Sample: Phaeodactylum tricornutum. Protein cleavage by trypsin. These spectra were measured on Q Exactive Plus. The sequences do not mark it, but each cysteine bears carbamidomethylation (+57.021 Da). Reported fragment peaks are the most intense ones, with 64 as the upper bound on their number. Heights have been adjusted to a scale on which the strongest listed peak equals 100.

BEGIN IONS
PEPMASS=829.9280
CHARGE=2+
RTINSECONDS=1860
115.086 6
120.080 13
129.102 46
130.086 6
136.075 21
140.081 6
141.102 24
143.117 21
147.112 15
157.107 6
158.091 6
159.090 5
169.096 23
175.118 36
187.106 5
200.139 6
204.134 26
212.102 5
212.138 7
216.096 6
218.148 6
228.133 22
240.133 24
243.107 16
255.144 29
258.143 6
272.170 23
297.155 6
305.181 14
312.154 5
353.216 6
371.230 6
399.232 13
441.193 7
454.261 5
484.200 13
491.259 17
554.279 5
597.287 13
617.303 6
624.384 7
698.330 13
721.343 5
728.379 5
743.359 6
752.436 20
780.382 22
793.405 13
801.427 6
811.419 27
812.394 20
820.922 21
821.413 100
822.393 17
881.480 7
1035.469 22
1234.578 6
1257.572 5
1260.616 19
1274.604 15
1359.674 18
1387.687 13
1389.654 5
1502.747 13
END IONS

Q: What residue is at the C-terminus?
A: Arginine, symbol R.

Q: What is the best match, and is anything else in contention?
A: {"RIESYQ[Deamidated]EGAPAAIPR": "95%"}

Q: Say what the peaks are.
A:
| m/z | ion |
|---|---|
| 175.118 | y1+ |
| 272.170 | y2+ |
| 624.384 | y6+ |
| 752.436 | y8+ |
| 881.480 | y9+ |
| 1260.616 | y12+ |
| 1389.654 | y13+ |
| 1502.747 | y14+ |
| 399.232 | b3+ |
| 1035.469 | b9+ |
| 1274.604 | b12+ |
| 1387.687 | b13+ |
| 157.107 | y1-H2O+ |
| 158.091 | y1-NH3+ |
| 255.144 | y2-NH3+ |
| 743.359 | y14-NH3++ |
| 1257.572 | b12-NH3+ |
| 820.922 | parent-H2O++ |
| 821.413 | parent-NH3++ |
| 141.102 | int(AP-CO) |
| 169.096 | int(AP) |
| 240.133 | int(APA) |
| 297.155 | int(GAPA) |
| 353.216 | int(PAAI) |
| 136.075 | Imm-Y |

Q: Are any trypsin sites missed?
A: 1, located after R1.